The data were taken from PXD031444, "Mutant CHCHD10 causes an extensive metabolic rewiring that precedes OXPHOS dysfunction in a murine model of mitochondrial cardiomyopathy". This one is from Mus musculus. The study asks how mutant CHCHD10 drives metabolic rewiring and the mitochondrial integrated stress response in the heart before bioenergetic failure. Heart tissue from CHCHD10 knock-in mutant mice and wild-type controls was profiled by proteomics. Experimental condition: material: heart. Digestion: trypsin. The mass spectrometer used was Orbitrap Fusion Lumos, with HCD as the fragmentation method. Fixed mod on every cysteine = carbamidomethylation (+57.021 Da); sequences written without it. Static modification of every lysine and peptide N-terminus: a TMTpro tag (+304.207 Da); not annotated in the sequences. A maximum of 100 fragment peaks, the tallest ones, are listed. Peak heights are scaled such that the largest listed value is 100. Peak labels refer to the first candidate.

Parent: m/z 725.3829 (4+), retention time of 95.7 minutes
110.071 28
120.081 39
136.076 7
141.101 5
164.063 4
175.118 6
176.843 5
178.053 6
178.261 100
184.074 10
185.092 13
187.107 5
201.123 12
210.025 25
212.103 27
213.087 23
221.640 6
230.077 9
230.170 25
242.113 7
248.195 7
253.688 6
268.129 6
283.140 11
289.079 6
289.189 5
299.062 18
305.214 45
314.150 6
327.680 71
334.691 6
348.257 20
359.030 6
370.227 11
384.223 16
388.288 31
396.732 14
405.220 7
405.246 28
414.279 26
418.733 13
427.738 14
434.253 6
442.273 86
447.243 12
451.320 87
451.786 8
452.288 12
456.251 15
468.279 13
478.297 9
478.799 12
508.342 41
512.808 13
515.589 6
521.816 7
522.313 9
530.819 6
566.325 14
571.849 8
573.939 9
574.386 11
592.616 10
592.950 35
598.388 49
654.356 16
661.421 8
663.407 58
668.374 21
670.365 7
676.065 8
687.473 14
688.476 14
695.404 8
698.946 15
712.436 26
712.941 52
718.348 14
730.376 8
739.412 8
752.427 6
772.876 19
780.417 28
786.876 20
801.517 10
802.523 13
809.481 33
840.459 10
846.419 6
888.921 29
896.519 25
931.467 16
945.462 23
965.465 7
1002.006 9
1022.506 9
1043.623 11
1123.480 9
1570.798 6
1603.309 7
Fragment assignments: y1 at 451.320; y2 at 598.388; y3 at 712.436; y4 at 809.481; y4++ at 405.246; y5 at 896.519; b1 at 442.273; b1++ at 221.640; b3 at 654.356; b3++ at 327.680; b4++ at 384.223; b5++ at 427.738; b6++ at 456.251; b10++ at 718.348; b11++ at 786.876; b12+++ at 573.939; b13++ at 888.921; b13+++ at 592.950; b14++ at 945.462; b15++ at 1002.006; y3-NH3 at 695.404; y4-NH3++ at 396.732; b5-H2O++ at 418.733; b6-H2O++ at 447.243; a1 at 414.279; internal-SP at 185.092; internal-LS at 201.123; internal-PN at 212.103; internal-PD at 213.087; imm. H at 110.071; imm. F at 120.081; intact tag at 305.214
Potential peptides:
  HPDLSGFFDN[+0.9840]HFGLISPNFK [0.95]
Modifications: deamidation on N10
Calculated mass: 2897.4998 Da
Measured neutral mass: 2897.502 Da